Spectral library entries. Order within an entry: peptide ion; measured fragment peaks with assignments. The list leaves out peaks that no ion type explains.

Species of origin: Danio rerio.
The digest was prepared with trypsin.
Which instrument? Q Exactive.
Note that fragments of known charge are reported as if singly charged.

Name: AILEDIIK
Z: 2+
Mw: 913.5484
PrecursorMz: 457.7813
masses: [102.055, 129.102, 130.086, 147.113, 157.133, 185.128, 199.181, 201.123, 215.138, 227.176, 229.118, 242.187, 243.133, 245.077, 260.197, 342.202, 358.160, 365.720, 373.280, 471.245, 488.308, 617.348, 730.434]
heights: [2, 9, 6, 12, 100, 21, 3, 6, 4, 3, 3, 3, 7, 3, 16, 2, 33, 2, 4, 17, 8, 16, 56]
ann: ["imm. E", "y1-18", "y1-17", "y1", "a2", "b2", "internal IL-28", "internal DI-28", "internal LE-28", "internal IL", "internal DI", "y2-18", "internal LE", "internal ED", "y2", "internal DII", "internal LED", "y6(2+)", "y3", "internal ILED", "y4", "y5", "y6"]
Confidence: very high, 99%

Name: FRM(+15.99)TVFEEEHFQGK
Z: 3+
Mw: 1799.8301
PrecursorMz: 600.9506
masses: [101.072, 102.055, 110.071, 120.081, 129.102, 130.086, 147.113, 204.134, 308.662, 373.183, 428.700, 479.263, 542.235, 552.258, 587.327, 616.314, 623.332, 651.330, 734.400, 745.360, 798.395, 863.445, 874.402, 1003.445, 1121.518, 1185.522]
heights: [8, 33, 52, 100, 37, 20, 24, 18, 16, 8, 7, 30, 6, 16, 29, 14, 29, 25, 14, 18, 8, 10, 12, 12, 11, 9]
ann: ["imm. Q", "imm. E", "imm. H", "imm. F", "y1-18", "y1-17", "y1", "y2", "y5(2+)", "y6(2+)", "y7-18(2+)", "y4", "internal EHFQ", "b4", "b5-64", "y5", "a5", "b5", "b6-64", "y6", "b6", "b7-64", "y7", "y8", "b9-64", "b9"]
Confidence: very high, 99%

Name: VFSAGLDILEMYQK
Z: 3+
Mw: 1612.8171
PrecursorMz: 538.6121
masses: [101.071, 102.055, 104.053, 120.081, 129.102, 130.086, 136.076, 147.113, 216.098, 219.149, 242.150, 247.144, 257.160, 258.144, 275.172, 286.138, 357.175, 438.233, 569.276, 680.309, 690.347, 698.316, 811.399]
heights: [21, 23, 9, 100, 39, 17, 68, 43, 20, 42, 11, 17, 22, 37, 31, 25, 10, 37, 48, 10, 33, 74, 53]
ann: ["imm. Q", "imm. E", "imm. M", "imm. F", "y1-18", "y1-17", "imm. Y", "y1", "internal SAG", "a2", "internal AGL", "b2", "y2-18", "y2-17", "y2", "internal GLD", "internal AGLD", "y3", "y4", "y5-18", "b7", "y5", "y6"]
Confidence: very high, 99%

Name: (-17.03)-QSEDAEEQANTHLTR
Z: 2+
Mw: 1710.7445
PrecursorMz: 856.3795
masses: [101.071, 102.056, 175.118, 186.088, 199.070, 201.086, 245.075, 259.093, 276.166, 310.103, 316.113, 328.114, 389.250, 443.139, 514.177, 526.312, 627.358, 643.215, 741.398, 812.436, 923.466, 940.502, 1052.504, 1069.534, 1181.539, 1269.611]
heights: [11, 18, 37, 9, 15, 17, 9, 11, 43, 9, 10, 15, 28, 100, 43, 19, 15, 9, 39, 62, 7, 34, 15, 48, 6, 24]
ann: ["imm. Q", "imm. E", "y1", "internal AN", "b2", "internal AE", "internal ED", "internal EE", "y2", "b3-18", "internal EDA", "b3", "y3", "b4", "b5", "y4", "y5", "b6", "y6", "y7", "y8-17", "y8", "y9-17", "y9", "y10-17", "y11"]
Confidence: very high, 99%

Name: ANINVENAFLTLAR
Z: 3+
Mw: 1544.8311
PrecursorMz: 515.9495
masses: [102.055, 120.081, 158.092, 169.061, 175.119, 186.087, 186.123, 187.144, 197.128, 200.138, 214.118, 215.139, 219.113, 226.082, 228.135, 229.130, 233.165, 244.093, 246.155, 261.159, 297.120, 299.172, 315.128, 343.163, 351.719, 359.239, 362.209, 413.215, 460.287, 495.254, 512.283, 555.362, 573.372, 641.319, 720.438, 755.363, 791.476, 809.372, 826.400, 905.509, 1034.550]
heights: [8, 100, 9, 5, 17, 29, 10, 9, 3, 3, 6, 6, 3, 2, 6, 5, 6, 3, 8, 4, 2, 4, 3, 3, 2, 19, 2, 2, 68, 4, 9, 3, 78, 5, 34, 5, 5, 7, 15, 9, 5]
ann: ["imm. E", "imm. F", "a2", "b2-17", "y1", "b2", "internal NV-28", "internal LT-28", "internal LT-18", "internal NI-28", "internal NV", "internal LT", "internal AF", "internal EN-18", "internal NI", "y2-17", "internal FL-28", "internal EN", "y2", "internal FL", "internal ENA-18", "b3", "internal ENA", "internal NVE", "y6-18(2+)", "y3", "internal FLT", "b4", "y4", "b5-17", "b5", "y5-18", "y5", "b6", "y6", "b7", "y7", "b8-17", "b8", "y8", "y9"]
Confidence: very high, 99%

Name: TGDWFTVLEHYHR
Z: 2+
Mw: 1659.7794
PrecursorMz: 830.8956
masses: [110.072, 120.081, 136.076, 159.077, 159.091, 175.119, 274.102, 312.179, 432.189, 460.180, 475.240, 579.254, 607.251, 612.297, 741.338, 854.425, 953.494, 1054.541, 1201.610, 1387.691, 1660.786]
heights: [20, 44, 34, 15, 90, 51, 45, 27, 21, 26, 16, 8, 12, 49, 42, 80, 49, 100, 65, 20, 50]
ann: ["imm. H", "imm. F", "imm. Y", "b2", "imm. W", "y1", "b3", "y2", "a4", "b4", "y3", "a5", "b5", "y4", "y5", "y6", "y7", "y8", "y9", "y10", "p"]
Confidence: very high, 99%